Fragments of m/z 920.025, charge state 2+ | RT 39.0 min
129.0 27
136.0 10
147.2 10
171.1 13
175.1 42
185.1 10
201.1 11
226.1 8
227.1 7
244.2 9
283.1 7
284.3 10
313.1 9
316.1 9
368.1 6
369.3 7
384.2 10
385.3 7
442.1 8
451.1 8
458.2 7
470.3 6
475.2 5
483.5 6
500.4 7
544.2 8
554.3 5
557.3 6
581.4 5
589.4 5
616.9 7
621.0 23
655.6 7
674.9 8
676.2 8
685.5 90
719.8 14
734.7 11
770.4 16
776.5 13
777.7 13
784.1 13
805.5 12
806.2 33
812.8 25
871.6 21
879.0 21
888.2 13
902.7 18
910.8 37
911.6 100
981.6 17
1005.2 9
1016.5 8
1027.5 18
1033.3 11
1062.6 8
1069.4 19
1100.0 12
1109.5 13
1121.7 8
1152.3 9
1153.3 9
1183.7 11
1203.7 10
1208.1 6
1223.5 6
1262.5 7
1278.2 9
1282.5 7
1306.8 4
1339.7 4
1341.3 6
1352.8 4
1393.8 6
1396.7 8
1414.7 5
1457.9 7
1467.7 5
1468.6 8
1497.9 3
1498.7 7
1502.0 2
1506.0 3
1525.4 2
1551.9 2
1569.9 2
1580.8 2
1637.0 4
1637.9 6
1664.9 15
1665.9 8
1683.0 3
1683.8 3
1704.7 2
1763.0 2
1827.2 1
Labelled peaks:
m/z 175.1: y1 +R
m/z 500.4: y4 +VLL
m/z 557.3: y5 +G
m/z 770.4: y7 +NV
m/z 1027.5: y10 +AGE
m/z 621.0: y12^2+ +GR
m/z 685.5: y13^2+ +E
m/z 470.3: b4
m/z 1069.4: b10
m/z 1282.5: b12 +NV
m/z 1339.7: b13 +G
m/z 1551.9: b15 +VL
m/z 776.5: b15^2+
m/z 1664.9: b16 +L
m/z 384.2: y3-NH3
m/z 483.5: y4-NH3
m/z 1223.5: y12-NH3
m/z 1352.8: y13-NH3
m/z 1467.7: y14-NH3
m/z 1580.8: y15-NH3
m/z 581.4: b5-H2O
m/z 1637.0: a16
m/z 1183.7: y11 or b11
m/z 910.8: precursor-H2O^2+
m/z 1665.9: b16 iso1
Rank 1: KLLDEGRAGENVGVLLR - 0.99
Chemical formula: C79H139N25O25 | Calculated mass: 1838.0374 Da | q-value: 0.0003 | Measured neutral mass: 1838.035 Da | Order taken from the database: K1-D4, G6-R7, A8-E10, N11-V12, V14-L15

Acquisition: Cleaved with trypsin. Instrument and fragmentation method: Orbitrap Fusion, HCD. Fragment tolerance: 0.5 m/z.